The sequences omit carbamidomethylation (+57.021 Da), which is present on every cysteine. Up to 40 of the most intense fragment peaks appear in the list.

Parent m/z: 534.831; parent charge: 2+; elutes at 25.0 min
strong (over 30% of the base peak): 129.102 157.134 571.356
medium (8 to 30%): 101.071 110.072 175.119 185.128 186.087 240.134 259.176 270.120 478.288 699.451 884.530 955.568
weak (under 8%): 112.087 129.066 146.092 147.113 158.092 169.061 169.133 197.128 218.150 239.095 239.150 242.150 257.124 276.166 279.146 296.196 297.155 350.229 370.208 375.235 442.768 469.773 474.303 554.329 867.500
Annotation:
175.12  y1 +R
276.17  y2 +T
375.24  y3 +V
474.30  y4 +V
571.36  y5 +P
699.45  y6 +K
350.23  y6++
884.53  y8 +GQ
442.77  y8++
955.57  y9 +A
478.29  y9++
185.13  b2 +IA
242.15  b3 +G
370.21  b4 +Q
158.09  y1-NH3
554.33  y5-NH3
867.50  y8-NH3
469.77  y9-NH3++
157.13  a2
129.07  int AG
169.13  int PV-CO
186.09  int GQ
197.13  int PV
257.12  int AGQ
296.20  int PVV
101.07  Q immonium
112.09  R-NH3 immonium
Best candidate: IAGQKPVVTR
Certainty: 0.99
Modifications: none; Theoretical neutral mass: 1067.6451 Da; Matched intensity: 73%; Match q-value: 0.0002; Organism: Synechococcus elongatus; Precursor neutral mass: 1067.647 Da

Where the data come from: Derived from Synechococcus elongatus PCC 7942 = FACHB-805. The study examines how thylakoid membranes and photosynthetic complexes are formed in the cyanobacterium Synechococcus elongatus PCC 7942. Thylakoid biogenesis was modulated by light: cultures were grown 14 days under growth light or high light, then the high-light culture was moved to low light for 5 days. Thylakoid membrane proteomes were compared across these stages by label-free quantification. The sample: strain: PCC 7942; material: isolated thylakoid membranes; genotype: wild type; medium: BG11; treatment: growth light (40 µmol photons m-2 s-1); time: 14 days. Proteolytic enzyme: trypsin. Acquisition instrument: Q Exactive.